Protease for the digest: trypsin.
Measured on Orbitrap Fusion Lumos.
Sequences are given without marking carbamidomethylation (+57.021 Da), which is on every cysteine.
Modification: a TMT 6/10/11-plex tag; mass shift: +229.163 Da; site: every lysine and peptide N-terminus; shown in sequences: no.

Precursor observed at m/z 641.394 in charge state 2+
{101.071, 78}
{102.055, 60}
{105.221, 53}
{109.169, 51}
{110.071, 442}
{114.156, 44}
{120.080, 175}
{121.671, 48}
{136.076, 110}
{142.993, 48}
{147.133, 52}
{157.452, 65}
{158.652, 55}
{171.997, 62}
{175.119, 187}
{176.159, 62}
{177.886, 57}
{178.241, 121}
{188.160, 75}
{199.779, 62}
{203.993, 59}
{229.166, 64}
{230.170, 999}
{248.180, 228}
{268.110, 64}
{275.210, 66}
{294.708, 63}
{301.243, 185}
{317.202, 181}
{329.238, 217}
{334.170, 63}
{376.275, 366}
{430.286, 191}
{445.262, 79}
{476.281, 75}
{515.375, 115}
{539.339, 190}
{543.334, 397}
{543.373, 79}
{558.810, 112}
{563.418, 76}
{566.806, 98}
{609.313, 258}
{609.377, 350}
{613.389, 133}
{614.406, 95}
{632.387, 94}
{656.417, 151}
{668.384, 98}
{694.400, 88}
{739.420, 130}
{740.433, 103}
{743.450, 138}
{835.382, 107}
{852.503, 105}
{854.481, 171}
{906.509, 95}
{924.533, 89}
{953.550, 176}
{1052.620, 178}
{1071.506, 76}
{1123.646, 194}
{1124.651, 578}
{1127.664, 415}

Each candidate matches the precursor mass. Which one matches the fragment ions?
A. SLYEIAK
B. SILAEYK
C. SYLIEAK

B, SILAEYK.

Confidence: near certain, 99%
Explained peaks: Imm-E 102.055, Imm-Y 136.076, intact tag 230.170, b1 317.202, y1 376.275, b2 430.286, a3 515.375, y2 539.339, b3 543.373, b4 614.406, precursor-H2O 2+ 632.387, y3 668.384, y4 739.420, b5 743.450, y5 852.503, b6 906.509